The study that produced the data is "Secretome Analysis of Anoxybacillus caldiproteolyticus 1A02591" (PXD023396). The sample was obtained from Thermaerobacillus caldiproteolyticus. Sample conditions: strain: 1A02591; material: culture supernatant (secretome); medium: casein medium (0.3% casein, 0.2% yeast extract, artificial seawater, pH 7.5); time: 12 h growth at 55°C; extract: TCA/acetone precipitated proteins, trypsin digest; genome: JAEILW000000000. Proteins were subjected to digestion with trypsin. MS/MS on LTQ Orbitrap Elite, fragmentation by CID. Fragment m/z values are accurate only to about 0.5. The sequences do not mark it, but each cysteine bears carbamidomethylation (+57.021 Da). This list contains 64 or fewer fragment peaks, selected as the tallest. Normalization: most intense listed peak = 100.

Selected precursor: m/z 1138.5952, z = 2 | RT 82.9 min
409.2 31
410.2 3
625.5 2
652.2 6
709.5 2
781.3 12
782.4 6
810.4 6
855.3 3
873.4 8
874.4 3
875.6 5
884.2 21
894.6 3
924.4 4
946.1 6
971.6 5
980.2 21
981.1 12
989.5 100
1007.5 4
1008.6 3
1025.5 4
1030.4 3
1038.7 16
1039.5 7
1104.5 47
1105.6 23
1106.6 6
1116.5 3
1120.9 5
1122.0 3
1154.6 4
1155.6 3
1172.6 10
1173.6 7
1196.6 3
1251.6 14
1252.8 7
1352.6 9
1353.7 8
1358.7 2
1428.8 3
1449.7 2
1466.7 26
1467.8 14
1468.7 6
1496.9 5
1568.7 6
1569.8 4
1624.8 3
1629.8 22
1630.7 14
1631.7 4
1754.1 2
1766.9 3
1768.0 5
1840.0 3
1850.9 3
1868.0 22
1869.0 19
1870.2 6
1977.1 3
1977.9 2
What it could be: {"TVVPIHYNTFPLIEQDPHR": "99%"}
PTMs: none
Theoretical neutral mass: 2275.1750 Da
Mass error: +0.4 ppm
Species: Thermaerobacillus caldiproteolyticus
Residues whose order the peaks leave open: T1-V2, P4-I5, P11-L12, Q15-D16, P17-R19
Fragment assignments: 409.2 -> y(3) | 410.2 -> y(3) 13C | 652.2 -> y(5) | 781.3 -> y(6) | 810.4 -> b(7) | 884.2 -> y(14)^2 | 894.6 -> y(7) | 924.4 -> b(8) | 980.2 -> y(16)-H2O^2 | 989.5 -> y(16)^2 or y(8)-H2O | 1025.5 -> b(9) | 1038.7 -> y(17)^2 | 1104.5 -> y(9) | 1105.6 -> y(9) 13C | 1154.6 -> b(10)-H2O | 1172.6 -> b(10) | 1173.6 -> b(10) 13C | 1251.6 -> y(10) | 1352.6 -> y(11) | 1353.7 -> y(11) 13C | 1449.7 -> y(12)-NH3 | 1466.7 -> y(12) | 1467.8 -> y(12) 13C | 1624.8 -> b(14) | 1629.8 -> y(13) | 1630.7 -> y(13) 13C | 1766.9 -> y(14) | 1840.0 -> a(16) | 1850.9 -> b(16)-NH3 | 1868.0 -> b(16) | 1869.0 -> b(16) 13C | 1977.1 -> y(16) | 1977.9 -> y(16) 13C